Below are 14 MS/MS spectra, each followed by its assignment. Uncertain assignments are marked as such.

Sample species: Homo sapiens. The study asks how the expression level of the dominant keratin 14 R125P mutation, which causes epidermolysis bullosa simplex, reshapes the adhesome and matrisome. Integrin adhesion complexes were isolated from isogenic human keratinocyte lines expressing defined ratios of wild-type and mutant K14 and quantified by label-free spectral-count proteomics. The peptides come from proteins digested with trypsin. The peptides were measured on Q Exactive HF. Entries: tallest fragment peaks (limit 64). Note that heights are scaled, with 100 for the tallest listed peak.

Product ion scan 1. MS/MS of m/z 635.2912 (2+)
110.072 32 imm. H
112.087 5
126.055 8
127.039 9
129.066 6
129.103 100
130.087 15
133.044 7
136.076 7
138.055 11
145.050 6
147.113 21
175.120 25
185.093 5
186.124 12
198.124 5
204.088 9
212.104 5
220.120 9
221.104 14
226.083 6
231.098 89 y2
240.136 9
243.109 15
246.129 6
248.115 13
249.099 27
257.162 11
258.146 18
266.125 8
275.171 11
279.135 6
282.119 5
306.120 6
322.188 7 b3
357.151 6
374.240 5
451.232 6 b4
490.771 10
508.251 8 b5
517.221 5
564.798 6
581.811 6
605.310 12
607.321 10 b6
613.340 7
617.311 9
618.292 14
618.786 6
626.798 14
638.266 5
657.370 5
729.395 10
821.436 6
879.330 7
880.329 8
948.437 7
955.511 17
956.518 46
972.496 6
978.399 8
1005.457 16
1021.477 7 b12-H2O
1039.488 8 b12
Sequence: ALHEGVGSGSGSPD
Conf.: 75%

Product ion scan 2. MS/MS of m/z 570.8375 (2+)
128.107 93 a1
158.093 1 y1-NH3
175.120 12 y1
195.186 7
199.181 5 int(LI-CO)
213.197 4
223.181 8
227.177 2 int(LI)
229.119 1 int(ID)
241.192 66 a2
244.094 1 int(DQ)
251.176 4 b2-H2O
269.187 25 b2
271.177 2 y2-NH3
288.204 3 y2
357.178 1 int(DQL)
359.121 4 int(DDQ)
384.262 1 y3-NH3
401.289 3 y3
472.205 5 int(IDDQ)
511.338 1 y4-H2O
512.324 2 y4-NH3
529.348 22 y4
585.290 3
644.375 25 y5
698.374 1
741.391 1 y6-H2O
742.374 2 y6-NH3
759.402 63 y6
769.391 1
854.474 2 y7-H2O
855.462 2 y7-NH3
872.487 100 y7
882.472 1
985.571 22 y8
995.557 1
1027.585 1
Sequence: (+42.01)-LLIDDQLLR
Conf.: 85%
Elemental formula: C51H89N13O16

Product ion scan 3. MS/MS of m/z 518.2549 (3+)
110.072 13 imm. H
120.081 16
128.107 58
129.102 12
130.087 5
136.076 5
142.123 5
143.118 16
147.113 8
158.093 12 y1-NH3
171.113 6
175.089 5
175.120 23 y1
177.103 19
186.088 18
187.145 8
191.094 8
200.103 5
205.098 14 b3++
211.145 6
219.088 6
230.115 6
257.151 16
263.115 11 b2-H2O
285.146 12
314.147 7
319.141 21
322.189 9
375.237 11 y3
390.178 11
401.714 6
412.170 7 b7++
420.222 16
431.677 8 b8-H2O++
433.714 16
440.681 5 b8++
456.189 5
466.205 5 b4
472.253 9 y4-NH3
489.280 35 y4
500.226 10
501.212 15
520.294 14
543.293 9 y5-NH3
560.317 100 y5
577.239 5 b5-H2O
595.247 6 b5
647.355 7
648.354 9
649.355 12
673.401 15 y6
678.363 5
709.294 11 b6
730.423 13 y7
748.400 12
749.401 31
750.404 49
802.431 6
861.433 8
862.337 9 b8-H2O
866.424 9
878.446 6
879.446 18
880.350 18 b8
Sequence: (+42.01)-THQGENNGLANSIR
Conf.: 90%
Elemental formula: C62H101N23O24

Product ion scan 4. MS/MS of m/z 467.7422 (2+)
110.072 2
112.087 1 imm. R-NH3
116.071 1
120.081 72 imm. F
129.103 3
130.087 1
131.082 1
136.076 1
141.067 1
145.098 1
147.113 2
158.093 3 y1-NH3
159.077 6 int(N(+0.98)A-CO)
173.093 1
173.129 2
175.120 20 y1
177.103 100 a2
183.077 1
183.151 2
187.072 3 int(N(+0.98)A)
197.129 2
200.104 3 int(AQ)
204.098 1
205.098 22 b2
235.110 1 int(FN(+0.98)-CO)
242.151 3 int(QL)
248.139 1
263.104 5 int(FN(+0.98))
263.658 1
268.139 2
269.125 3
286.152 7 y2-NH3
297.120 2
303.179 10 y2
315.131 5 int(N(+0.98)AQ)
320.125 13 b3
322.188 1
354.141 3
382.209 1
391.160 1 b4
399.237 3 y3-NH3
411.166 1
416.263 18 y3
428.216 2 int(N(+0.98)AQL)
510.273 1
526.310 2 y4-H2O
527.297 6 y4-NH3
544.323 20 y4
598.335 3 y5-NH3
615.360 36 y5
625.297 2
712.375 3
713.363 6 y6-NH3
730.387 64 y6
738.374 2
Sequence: GFN(+0.98)AQLQR
Conf.: 99%
Elemental formula: C40H63N13O13

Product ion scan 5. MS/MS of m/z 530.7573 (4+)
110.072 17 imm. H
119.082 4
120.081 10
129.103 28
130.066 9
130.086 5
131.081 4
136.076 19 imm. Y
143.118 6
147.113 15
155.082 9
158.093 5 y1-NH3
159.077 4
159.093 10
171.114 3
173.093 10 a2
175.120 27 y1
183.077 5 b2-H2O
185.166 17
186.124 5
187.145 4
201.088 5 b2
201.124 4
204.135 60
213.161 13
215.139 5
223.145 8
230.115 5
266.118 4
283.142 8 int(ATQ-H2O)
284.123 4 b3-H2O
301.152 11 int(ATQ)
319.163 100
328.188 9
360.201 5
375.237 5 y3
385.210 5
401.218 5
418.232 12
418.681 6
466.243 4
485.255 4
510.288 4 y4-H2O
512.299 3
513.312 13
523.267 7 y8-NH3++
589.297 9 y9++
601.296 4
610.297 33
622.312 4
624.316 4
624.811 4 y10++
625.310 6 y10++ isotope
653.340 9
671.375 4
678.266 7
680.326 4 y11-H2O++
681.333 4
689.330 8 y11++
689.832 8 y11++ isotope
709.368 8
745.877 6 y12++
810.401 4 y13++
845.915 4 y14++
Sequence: EATQAEIEADRSYQH(+15.99)SLR
Conf.: 45%

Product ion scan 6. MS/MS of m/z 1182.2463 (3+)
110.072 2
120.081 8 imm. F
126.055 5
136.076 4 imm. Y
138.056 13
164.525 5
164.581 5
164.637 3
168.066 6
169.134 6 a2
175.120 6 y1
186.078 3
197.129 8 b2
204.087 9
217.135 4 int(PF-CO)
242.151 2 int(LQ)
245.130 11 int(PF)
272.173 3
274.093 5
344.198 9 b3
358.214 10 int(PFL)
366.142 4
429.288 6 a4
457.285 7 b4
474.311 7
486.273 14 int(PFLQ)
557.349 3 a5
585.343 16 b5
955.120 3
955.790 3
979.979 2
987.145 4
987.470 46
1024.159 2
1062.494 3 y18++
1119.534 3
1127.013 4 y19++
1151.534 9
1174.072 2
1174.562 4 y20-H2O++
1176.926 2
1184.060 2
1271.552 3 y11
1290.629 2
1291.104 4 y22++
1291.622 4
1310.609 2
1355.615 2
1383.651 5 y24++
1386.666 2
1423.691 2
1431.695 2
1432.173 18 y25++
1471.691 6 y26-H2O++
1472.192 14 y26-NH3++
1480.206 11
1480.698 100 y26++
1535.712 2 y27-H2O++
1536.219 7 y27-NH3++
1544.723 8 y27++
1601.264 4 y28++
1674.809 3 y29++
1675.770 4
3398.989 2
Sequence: VPFLQPPGQSQLQ(+0.98)ASYVEFRPSQGC(+57.02)SPGYYR
Conf.: 85%
Elemental formula: C160H234N42O48S

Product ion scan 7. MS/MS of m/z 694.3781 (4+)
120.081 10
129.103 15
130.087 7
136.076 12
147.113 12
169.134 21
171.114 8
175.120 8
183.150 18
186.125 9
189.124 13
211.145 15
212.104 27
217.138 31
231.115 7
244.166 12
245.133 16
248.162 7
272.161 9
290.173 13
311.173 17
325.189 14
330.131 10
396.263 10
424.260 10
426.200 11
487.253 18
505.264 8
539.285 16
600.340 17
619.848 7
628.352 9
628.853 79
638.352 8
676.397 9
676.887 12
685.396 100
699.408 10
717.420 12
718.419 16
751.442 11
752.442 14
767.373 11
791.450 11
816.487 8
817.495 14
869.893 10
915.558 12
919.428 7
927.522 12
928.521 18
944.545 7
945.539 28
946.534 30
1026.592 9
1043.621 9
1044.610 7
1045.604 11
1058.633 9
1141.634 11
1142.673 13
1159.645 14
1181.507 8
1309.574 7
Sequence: not identified

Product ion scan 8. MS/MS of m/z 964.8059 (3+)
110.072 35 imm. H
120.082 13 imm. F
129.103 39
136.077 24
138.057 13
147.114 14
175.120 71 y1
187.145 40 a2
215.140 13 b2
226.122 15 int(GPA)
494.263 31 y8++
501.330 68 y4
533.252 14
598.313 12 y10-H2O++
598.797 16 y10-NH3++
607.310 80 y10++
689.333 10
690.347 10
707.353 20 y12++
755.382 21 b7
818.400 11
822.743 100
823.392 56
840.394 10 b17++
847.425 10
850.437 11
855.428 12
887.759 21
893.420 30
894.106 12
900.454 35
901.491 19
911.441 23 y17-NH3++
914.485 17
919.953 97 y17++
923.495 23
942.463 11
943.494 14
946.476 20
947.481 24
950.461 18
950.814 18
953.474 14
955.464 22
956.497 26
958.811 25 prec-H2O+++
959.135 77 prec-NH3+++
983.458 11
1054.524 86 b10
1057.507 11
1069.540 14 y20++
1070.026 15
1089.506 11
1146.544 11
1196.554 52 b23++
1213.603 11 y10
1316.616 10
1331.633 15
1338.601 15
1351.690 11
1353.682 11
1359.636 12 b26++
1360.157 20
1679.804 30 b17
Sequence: TLPN(+0.98)GRDALDGPAAEAEPEHSFDGLRR
Conf.: 80%

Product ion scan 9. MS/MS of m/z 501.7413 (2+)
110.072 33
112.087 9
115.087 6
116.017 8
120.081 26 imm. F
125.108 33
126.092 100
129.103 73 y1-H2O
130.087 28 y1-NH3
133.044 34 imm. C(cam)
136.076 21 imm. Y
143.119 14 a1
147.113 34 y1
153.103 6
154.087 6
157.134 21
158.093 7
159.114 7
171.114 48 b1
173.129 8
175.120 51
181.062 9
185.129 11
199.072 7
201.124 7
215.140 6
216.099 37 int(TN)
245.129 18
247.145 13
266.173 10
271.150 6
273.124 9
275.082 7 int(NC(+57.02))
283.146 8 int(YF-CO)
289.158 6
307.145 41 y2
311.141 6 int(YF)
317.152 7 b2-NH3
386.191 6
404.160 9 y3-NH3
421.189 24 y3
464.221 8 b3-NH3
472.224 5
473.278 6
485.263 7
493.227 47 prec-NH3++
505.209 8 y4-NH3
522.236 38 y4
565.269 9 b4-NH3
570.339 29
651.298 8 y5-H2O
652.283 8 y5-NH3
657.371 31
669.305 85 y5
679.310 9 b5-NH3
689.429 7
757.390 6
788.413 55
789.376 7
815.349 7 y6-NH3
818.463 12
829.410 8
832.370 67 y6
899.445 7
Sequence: (+42.01)-KYFTNC(+57.02)K
Conf.: 90%
Elemental formula: C45H67N11O13S

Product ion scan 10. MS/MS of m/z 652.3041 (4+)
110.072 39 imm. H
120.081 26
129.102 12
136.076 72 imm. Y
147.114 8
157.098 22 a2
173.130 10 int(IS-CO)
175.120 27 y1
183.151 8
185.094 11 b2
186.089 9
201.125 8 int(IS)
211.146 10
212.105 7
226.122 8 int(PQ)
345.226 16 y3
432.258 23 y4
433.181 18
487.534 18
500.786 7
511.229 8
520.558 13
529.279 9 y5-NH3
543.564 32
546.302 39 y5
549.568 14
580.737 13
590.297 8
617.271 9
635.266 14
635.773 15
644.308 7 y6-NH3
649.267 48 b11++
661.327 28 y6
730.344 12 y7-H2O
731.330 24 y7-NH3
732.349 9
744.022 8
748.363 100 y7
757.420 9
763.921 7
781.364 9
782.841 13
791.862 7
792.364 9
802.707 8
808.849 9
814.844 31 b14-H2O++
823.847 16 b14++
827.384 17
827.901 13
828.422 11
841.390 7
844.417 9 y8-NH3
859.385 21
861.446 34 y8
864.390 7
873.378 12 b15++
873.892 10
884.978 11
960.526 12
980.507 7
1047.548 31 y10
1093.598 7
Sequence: SPQTYM(+15.99)DGLLHYVSVISDNSGLR with a calcium ion in place of two protons (+37.947 Da); the site is not settled
Conf.: 85%
Next best: SPQTYMDGLLH(+15.99)YVSVISDNSGLR, carrying a calcium ion in place of two protons (+37.947 Da) at an undetermined site (5%)
Same sequence; the site is what is uncertain.

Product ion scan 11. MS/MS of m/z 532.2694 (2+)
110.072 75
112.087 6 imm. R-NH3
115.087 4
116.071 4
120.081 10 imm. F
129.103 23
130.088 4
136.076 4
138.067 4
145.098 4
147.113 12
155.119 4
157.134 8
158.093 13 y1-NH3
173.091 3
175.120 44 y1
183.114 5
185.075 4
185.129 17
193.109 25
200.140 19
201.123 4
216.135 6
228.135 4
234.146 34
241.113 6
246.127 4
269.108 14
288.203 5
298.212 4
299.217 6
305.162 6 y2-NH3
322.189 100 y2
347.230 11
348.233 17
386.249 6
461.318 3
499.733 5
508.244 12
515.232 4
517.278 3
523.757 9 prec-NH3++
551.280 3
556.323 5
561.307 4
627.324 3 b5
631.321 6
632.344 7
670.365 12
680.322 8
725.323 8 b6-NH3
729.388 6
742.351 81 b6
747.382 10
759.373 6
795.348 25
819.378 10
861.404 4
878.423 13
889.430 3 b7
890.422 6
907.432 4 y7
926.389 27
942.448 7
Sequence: RFPPEDFR
Conf.: 95%
Elemental formula: C49H70N14O13

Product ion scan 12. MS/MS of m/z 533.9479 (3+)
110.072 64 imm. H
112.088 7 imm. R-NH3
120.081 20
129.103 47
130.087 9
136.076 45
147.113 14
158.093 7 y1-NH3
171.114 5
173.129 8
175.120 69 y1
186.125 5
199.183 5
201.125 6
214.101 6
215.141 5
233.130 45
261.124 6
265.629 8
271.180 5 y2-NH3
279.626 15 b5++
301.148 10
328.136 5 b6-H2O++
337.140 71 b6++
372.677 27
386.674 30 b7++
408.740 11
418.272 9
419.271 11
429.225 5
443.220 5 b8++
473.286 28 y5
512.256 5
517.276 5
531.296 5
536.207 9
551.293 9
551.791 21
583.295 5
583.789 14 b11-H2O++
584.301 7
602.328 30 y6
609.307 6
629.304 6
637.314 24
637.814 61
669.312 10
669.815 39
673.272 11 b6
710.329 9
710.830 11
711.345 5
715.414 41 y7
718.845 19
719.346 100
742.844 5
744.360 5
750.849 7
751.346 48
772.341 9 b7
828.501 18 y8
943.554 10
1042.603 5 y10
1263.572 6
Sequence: HPS(+27.99)AHDVILEGAGLR
Conf.: 65%
Next best: (+27.99)-HPSAHDVILEGAGLR (20%)
Same sequence; the site is what is uncertain.

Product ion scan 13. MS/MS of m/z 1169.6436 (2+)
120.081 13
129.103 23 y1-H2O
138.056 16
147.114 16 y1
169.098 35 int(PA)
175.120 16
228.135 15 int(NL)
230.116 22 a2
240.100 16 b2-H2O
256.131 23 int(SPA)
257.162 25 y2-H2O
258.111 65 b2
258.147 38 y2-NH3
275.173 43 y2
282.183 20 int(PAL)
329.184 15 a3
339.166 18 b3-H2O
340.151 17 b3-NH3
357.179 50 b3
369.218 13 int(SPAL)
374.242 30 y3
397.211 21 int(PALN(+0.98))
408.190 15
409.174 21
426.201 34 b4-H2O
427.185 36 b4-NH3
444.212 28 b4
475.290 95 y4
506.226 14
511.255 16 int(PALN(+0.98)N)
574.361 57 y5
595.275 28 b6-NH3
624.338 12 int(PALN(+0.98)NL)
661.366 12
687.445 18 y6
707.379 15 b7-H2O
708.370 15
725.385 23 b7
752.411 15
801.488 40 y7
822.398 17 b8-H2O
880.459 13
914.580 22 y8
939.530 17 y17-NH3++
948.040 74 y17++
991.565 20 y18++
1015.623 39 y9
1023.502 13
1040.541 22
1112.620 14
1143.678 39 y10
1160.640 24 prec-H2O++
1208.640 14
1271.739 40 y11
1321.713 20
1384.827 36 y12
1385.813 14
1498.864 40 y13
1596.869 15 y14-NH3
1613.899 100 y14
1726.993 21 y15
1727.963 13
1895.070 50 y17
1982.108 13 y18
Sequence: QEVSPALN(+0.98)NLQQTLNIVTVQK
Conf.: 85%
Next best: QEVSPALNN(+0.98)LQQTLNIVTVQK (15%)
Same sequence; the site is what is uncertain.
Elemental formula: C101H172N28O35

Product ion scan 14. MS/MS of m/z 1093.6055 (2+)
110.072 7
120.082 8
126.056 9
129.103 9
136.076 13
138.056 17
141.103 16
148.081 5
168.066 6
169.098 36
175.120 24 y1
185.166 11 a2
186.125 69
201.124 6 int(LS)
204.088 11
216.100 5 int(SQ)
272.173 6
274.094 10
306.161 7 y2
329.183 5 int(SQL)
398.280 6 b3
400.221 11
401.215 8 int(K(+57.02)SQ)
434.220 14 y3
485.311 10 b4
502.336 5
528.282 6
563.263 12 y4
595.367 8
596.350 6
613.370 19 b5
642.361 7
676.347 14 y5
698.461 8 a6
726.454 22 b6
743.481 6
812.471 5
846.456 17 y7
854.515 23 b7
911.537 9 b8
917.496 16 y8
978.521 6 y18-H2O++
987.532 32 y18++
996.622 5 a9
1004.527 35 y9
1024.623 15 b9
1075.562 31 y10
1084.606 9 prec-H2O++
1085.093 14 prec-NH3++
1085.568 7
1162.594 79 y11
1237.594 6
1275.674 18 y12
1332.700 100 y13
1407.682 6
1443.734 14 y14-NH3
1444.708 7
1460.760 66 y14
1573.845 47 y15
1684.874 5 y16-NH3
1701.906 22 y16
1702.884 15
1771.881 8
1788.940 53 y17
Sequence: LVK(+57.02)SQLQGLSASAGLLEQMR
Conf.: 70%